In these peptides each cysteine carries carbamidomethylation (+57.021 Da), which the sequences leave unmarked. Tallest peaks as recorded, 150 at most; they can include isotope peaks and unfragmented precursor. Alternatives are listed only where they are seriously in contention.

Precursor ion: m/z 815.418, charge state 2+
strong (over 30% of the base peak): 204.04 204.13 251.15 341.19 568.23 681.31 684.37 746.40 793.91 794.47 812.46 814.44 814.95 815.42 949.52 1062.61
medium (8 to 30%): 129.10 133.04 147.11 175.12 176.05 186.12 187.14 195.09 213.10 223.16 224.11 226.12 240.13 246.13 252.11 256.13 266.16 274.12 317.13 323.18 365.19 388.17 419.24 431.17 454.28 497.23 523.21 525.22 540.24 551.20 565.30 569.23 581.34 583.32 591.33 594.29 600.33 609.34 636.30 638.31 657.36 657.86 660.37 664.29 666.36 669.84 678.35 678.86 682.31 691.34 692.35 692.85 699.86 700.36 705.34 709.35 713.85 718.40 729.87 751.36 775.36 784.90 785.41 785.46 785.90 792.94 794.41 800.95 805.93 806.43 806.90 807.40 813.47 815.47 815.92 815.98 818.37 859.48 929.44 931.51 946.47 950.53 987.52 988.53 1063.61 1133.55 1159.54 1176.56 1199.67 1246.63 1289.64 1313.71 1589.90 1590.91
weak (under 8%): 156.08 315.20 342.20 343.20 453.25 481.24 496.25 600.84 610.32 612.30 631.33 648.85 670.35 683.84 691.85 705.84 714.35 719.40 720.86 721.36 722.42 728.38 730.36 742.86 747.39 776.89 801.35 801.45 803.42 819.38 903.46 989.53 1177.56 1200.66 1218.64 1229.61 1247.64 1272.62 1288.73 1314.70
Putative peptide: [Carbamyl]-CINHLHKTELHGK, 0.99
PTMs: carbamylation on the N-terminus
Elemental formula: C69H112N24O20S
Calculated mass: 1628.8205 Da
Intensity explained: 54%
Bond coverage: 12 of 12
Taxon: Homo sapiens
Precursor neutral mass: 1628.821 Da
Residues whose order the peaks leave open: none
Labelled peaks: 147.11 [y1]; 204.13 [y2]; 341.19 [y3]; 454.28 [y4]; 583.32 [y5]; 684.37 [y6]; 812.46 [y7]; 949.52 [y8]; 1062.61 [y9]; 1199.67 [y10]; 600.33 [y10++]; 1313.71 [y11]; 657.36 [y11++]; 204.04 [b1]; 317.13 [b2]; 431.17 [b3]; 568.23 [b4]; 681.31 [b5]; 818.37 [b6]; 946.47 [b7]; 1176.56 [b9]; 1289.64 [b10]; 713.85 [b11++]; 129.10 [y1-H2O]; 186.12 [y2-H2O]; 323.18 [y3-H2O]; 565.30 [y5-H2O]; 666.36 [y6-H2O]; 931.51 [y8-H2O]; 591.33 [y10-H2O++]; 648.85 [y11-NH3++]; 551.20 [b4-NH3]; 664.29 [b5-NH3]; 801.35 [b6-NH3]; 929.44 [b7-NH3]; 1159.54 [b9-NH3]; 1272.62 [b10-NH3]; 705.34 [b11-NH3++]; 176.05 [a1]; 540.24 [a4]; 806.90 [precursor-NH3++]; 815.42 [precursor++]; 195.09 [internal HG]; 223.16 [internal HL-CO]; 224.11 [internal NH-CO]; 251.15 [internal HL]; 252.11 [internal NH]; 266.16 [internal HK]; 365.19 [internal INH]; 481.24 [internal TELH]; 496.25 [internal HKTE]; 133.04 [imm C(cam)]; 342.20 [y3 iso1]; 569.23 [b4 iso1]; 600.84 [y10++ iso1]; 657.86 [y11++ iso1]; 682.31 [b5 iso1]; 705.84 [b11-NH3++ iso1]; 714.35 [b11++ iso1]; 807.40 [precursor-NH3++ iso1]; 813.47 [y7 iso1]; 815.92 [precursor++ iso1]; 819.38 [b6 iso1]; 950.53 [y8 iso1]; 1063.61 [y9 iso1]; 1177.56 [b9 iso1]; 1200.66 [y10 iso1]; 1314.70 [y11 iso1]

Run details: Source species: Homo sapiens. Recorded for this sample: clinical group: histologically normal; time: adult; material: natural killer cells; extract: basic reversed-phase peptide fractionation; method: basic reversed-phase fractionation, LTQ Orbitrap Elite; fraction: 26. Protease used: trypsin. The spectra were recorded with HCD fragmentation.